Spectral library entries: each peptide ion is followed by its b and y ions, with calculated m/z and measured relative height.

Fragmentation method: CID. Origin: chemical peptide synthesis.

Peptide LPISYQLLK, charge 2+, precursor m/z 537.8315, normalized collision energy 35
211.1441 7 b2
324.2282 3 b3
373.2809 1 y3
411.2602 1 b4
432.7631 4 y7^2+
481.2895 100 y8^2+
501.3395 2 y4
664.4028 7 y5
702.3821 2 b6
751.4349 31 y6
815.4662 3 b7
864.5189 24 y7
928.5502 2 b8
961.5717 7 y8

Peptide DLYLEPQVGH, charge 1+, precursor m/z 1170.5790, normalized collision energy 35
392.1816 3 b3
440.2252 6 y4
505.2657 3 b4
537.2780 100 y5
634.3083 7 b5
666.3206 5 y6
779.4046 11 y7
859.4196 6 b7
942.4680 12 y8
958.4880 37 b8
1015.5095 20 b9
1055.5520 21 y9

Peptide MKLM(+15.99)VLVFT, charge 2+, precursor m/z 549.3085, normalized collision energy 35
267.1339 47 y2
366.2024 4 y3
366.7110 1 b6^2+
373.2268 1 b3
416.2452 21 b7^2+
479.2864 12 y4
483.7883 2 y8^2+
489.7794 100 b8^2+
578.3548 3 y5
619.3306 15 b5
732.4147 18 b6
831.4831 89 b7
838.4743 2 y7
978.5515 7 b8

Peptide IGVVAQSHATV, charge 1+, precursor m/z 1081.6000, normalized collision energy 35
427.2299 3 y4
514.2620 5 y5
568.3453 2 b6
642.3206 4 y6
655.3774 3 b7
713.3577 11 y7
792.4363 31 b8
812.4261 6 y8
863.4734 100 b9
911.4945 3 y9
964.5211 53 b10
968.5160 2 y10

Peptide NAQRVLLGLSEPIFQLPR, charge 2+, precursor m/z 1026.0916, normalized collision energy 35
314.1459 2 b3
385.2558 3 y3
470.2470 9 b4
513.3143 3 y4
569.3154 3 b5
600.3428 2 y10^2+
639.8619 1 b12^2+
660.3828 6 y5
682.3995 8 b6
696.4039 2 b13^2+
773.4669 2 y6
795.4835 12 b7
852.5050 9 b8
869.5223 9 y15^2+
870.5196 100 y7
890.5094 2 b16^2+
933.5516 5 y16^2+
939.0358 3 b17^2+
965.5891 16 b9
969.0702 8 y17^2+
999.5622 11 y8
1052.6211 7 b10
1086.5942 25 y9
1181.6637 77 b11
1199.6783 14 y10
1256.6997 58 y11
1278.7164 1 b12
1369.7838 26 y12
1391.8005 10 b13
1482.8679 23 y13
1538.8689 8 b14
1581.9363 19 y14
1666.9275 9 b15
1780.0116 12 b16
1877.0643 2 b17